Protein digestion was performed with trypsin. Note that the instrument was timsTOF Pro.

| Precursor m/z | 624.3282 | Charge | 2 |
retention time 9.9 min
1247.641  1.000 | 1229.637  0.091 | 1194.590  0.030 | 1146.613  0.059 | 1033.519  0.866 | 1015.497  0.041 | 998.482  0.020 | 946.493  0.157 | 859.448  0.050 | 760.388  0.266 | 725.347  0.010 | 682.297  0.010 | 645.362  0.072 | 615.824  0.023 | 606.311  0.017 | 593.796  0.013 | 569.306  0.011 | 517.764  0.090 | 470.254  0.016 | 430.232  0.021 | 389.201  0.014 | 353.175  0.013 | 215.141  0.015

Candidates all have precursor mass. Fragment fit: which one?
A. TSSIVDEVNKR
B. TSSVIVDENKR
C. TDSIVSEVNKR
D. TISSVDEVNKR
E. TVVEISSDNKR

The answer is D, TISSVDEVNKR. The counts of b and y ions that match are 6 for A, 2 for B, 2 for C, 9 for D and 1 for E.

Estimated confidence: 99%
Annotation:
215.14 b2
389.20 b4
430.23 y7++
470.25 b5-H2O
615.82 precursor-NH3++
645.36 y5
760.39 y6
859.45 y7
946.49 y8
1015.50 y9-H2O
1033.52 y9
1146.61 y10